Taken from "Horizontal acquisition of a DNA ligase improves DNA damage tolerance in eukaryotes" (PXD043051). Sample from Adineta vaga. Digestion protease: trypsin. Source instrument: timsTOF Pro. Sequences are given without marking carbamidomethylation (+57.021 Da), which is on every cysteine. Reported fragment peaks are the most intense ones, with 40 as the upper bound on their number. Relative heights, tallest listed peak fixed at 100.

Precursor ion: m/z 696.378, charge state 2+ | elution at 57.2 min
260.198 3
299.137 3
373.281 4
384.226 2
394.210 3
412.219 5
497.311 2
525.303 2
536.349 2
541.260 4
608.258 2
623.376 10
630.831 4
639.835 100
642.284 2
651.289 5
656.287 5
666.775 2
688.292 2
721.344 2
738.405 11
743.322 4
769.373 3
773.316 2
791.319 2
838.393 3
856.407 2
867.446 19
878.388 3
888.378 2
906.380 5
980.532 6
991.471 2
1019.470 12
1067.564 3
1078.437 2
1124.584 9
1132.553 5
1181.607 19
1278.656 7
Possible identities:
  IPGGSIEDSYLLK [almost certain, 99%]
Modified residues: none | Chemical formula: C63H102N14O21 | Bond coverage: 11 of 12 | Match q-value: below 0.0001
Annotation:
260.198 → y2
299.137 → PGGS internal
373.281 → y3
384.226 → a5
394.210 → b5-H2O
412.219 → b5
497.311 → a6
525.303 → b6
536.349 → y4
541.260 → PGGSIE internal
623.376 → y5
630.831 → y12-H2O++
639.835 → y12++
738.405 → y6
769.373 → b8
838.393 → b9-H2O
856.407 → b9
867.446 → y7
980.532 → y8
991.471 → a10
1019.470 → b10
1067.564 → y9
1124.584 → y10
1132.553 → b11
1181.607 → y11
1278.656 → y12